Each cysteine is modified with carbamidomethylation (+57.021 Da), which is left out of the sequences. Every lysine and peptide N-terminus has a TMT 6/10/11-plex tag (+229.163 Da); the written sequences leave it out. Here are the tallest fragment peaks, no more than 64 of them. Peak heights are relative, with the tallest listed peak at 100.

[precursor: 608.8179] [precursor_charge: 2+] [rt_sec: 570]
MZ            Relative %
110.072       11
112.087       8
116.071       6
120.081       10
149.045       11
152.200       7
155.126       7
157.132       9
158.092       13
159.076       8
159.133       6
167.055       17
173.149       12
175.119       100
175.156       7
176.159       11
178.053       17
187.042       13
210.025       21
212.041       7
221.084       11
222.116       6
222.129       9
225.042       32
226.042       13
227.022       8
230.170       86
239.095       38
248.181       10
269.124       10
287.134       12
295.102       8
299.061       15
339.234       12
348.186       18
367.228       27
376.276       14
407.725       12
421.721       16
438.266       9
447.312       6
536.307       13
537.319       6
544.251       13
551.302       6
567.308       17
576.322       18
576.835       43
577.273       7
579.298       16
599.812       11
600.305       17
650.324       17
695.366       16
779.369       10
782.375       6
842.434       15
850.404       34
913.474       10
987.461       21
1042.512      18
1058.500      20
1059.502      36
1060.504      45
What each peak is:
m/z 175.12: y1
m/z 650.32: y5
m/z 779.37: y6
m/z 850.40: y7
m/z 367.23: b1
m/z 438.27: b2
m/z 567.31: b3
m/z 695.37: b4
m/z 348.19: b4 2+
m/z 842.43: b5
m/z 421.72: b5 2+
m/z 913.47: b6
m/z 1042.51: b7
m/z 158.09: y1-NH3
m/z 287.13: y2-NH3
m/z 339.23: a1
m/z 599.81: precursor-H2O 2+
m/z 600.31: precursor-NH3 2+
m/z 110.07: immonium H
m/z 112.09: immonium R-NH3
m/z 120.08: immonium F
m/z 230.17: cleaved tag
Best match: HAEQFAER 99%
Modified residues: only the fixed ones
Chemical formula: C50[13C]4H82N15[15N]O16
Calculated mass: 1215.6199 Da
Matched intensity: 45%
Protein match: Bacterioferritin (DQK91_16975, A0A6P1ZEG7)
Location: 57-64
Residues whose order the peaks leave open: none

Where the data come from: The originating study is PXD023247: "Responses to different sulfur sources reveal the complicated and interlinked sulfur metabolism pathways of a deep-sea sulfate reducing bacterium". Species: Oceanidesulfovibrio marinus. Sample details: run type: fraction series; strain: CS1; material: cells. Protein cleavage by trypsin. Note that the data were acquired on Q Exactive Plus with HCD fragmentation.